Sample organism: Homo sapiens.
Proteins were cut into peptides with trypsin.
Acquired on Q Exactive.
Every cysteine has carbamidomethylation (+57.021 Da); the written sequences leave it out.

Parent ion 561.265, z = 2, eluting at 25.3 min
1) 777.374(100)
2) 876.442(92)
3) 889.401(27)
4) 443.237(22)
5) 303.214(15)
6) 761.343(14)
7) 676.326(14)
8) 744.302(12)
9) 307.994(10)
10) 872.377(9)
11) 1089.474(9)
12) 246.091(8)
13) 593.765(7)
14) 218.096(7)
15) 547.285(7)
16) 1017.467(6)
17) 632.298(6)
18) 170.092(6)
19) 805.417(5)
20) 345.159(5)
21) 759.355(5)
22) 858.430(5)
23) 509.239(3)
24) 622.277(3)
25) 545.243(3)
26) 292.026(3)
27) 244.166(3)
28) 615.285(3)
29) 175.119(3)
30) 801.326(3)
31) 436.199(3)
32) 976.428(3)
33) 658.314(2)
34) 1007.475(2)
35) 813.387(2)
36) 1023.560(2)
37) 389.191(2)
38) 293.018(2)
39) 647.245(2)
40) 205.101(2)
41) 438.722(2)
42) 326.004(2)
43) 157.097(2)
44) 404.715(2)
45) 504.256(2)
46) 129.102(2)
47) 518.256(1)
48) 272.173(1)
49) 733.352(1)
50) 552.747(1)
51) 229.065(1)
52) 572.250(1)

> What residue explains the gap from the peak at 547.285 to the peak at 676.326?
The interval measures 129.041 and matches glutamate (E), residue mass 129.043.

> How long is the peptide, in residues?
It has 9 residues.

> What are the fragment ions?
175.119 y1 +R, 303.214 y2 +K, 547.285 y4 +ED, 676.326 y5 +E, 777.374 y6 +T, 389.191 y6^2+, 876.442 y7 +V, 438.722 y7^2+, 1007.475 y8 +M, 246.091 b2 +NM, 345.159 b3 +V, 658.314 y5-18, 858.430 y7-18, 229.065 b2-17, 218.096 a2

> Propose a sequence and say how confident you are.
NMVTEEDKR - 0.99

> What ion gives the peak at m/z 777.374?
The ion y6 gives the peak at m/z 777.374; it corresponds to the last 6 residues (TEEDKR), charge 1+.